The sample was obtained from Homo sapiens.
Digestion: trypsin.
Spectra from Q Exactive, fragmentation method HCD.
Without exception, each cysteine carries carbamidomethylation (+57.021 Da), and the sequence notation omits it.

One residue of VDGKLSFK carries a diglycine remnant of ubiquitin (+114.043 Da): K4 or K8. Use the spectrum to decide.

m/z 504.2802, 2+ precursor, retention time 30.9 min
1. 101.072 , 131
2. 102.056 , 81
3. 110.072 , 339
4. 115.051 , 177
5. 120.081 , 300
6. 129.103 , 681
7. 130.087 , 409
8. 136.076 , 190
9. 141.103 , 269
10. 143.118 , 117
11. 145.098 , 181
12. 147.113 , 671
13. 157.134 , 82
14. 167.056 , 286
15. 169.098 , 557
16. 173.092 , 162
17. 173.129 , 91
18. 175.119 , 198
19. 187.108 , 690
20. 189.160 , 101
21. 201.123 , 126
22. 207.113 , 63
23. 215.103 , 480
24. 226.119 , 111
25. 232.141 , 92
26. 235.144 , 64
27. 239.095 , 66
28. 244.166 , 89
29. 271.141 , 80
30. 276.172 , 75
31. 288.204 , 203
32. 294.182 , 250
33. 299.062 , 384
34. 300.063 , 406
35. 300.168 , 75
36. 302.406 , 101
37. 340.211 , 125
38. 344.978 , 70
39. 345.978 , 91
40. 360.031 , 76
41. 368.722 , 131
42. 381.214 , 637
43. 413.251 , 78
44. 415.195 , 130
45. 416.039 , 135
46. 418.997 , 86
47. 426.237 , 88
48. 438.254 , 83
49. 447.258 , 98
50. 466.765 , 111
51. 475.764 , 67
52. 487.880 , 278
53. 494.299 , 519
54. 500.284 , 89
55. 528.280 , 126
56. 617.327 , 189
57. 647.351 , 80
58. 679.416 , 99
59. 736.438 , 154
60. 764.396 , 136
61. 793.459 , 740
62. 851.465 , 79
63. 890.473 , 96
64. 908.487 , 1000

The answer is K4, corresponding to VDGK(+114.04)LSFK. Localization to K4 is in line with y1 at 147.113, y3 at 381.214 and y4 at 494.299; localization to K8 is not.

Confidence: very high, 99%
Fragment annotation: y1 +K (147.113) | y2 +F (294.182) | y3 +S (381.214) | y4 +L (494.299) | y5 +K(+114.04) (736.438) | y5(2+) (368.722) | y6 +G (793.459) | y7 +D (908.487) | b2 +VD (215.103) | y1-H2O (129.103) | y1-NH3 (130.087) | y2-H2O (276.172) | y7-H2O (890.473) | a2 (187.108) | internal LS-CO (173.129) | internal LS (201.123) | internal GK(+114.04) (300.168) | internal GK(+114.04)L (413.251) | internal DGK(+114.04) (415.195) | internal GK(+114.04)LS (500.284) | internal DGK(+114.04)L (528.280) | imm F (120.081)